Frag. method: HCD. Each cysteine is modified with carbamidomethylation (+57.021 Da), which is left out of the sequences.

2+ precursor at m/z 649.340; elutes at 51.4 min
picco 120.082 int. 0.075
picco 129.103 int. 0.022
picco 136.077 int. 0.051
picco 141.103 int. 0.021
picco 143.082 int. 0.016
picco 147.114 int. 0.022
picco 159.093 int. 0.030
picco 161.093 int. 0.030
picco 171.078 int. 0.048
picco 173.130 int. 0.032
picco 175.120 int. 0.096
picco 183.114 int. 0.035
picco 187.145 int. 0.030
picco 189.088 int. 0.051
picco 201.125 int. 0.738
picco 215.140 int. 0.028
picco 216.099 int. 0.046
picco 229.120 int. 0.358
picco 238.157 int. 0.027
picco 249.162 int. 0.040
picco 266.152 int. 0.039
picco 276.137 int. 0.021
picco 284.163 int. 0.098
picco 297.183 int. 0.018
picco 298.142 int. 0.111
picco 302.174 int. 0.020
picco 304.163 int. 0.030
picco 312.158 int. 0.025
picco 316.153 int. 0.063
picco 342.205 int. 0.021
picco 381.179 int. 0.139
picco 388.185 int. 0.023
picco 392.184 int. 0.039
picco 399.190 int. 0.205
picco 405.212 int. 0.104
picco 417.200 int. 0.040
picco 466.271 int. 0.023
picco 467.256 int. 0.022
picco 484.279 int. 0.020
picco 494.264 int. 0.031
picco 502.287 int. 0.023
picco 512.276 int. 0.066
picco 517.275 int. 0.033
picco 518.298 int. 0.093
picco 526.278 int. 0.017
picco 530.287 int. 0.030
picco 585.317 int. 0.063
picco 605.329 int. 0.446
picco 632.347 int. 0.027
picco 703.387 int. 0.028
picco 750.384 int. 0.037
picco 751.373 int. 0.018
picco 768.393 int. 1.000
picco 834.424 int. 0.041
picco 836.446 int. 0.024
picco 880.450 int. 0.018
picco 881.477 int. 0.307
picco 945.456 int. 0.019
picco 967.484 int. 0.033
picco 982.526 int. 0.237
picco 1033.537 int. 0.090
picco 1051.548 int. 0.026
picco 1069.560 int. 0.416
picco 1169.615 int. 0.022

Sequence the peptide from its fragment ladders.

The precursor sits at m/z 649.340 with charge 2+, so the neutral mass is 1296.665 Da.

y ions, from the C-terminus, starting at water plus a proton (19.018):
y1 175.120: +156.102 = R
y2 304.163: +129.043 = E
y3 405.212: +101.049 = T
y4 518.298: +113.086 = L/I
y5 605.329: +87.031 = S
y6 768.393: +163.064 = Y
y7 881.477: +113.084 = L/I
y8 982.526: +101.049 = T
y9 1069.560: +87.034 = S
MH+ - last y ion: 228.11 = a gap (could be D + L/I, or E + V, or M + P, in either order)

b ions in order from the N-terminus, measured from a proton (1.007):
b2 229.120: +228.113 = a gap (could be D + L/I, or E + V, or M + P, in either order)
b3 316.153: +87.033 = S
b4 417.200: +101.047 = T
b5 530.287: +113.087 = L/I

Partial sequence: <gap 228.113>STLYSLTER. Any L could be I.

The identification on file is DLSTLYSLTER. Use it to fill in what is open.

- DL: calculated 228.111, observed 228.113
Whole peptide: calculated 1296.656 Da, measured 1296.665.

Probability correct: 0.99
Peak labels:
136.08: immonium Y
161.09: int(ST-CO)
171.08: int(ST-H2O)
175.12: y1
187.15: int(TL-CO)
189.09: int(ST)
201.13: a2
215.14: int(TL)
229.12: b2
284.16: int(LST-H2O)
298.14: b3-H2O
302.17: int(LST)
304.16: y2
316.15: b3
388.19: y3-NH3
399.19: b4-H2O
405.21: y3
417.20: b4
502.29: a5
512.28: b5-H2O
518.30: y4
526.28: y9-H2O++
530.29: b5
605.33: y5
750.38: y6-H2O
751.37: y6-NH3
768.39: y6
881.48: y7
982.53: y8
1051.55: y9-H2O
1069.56: y9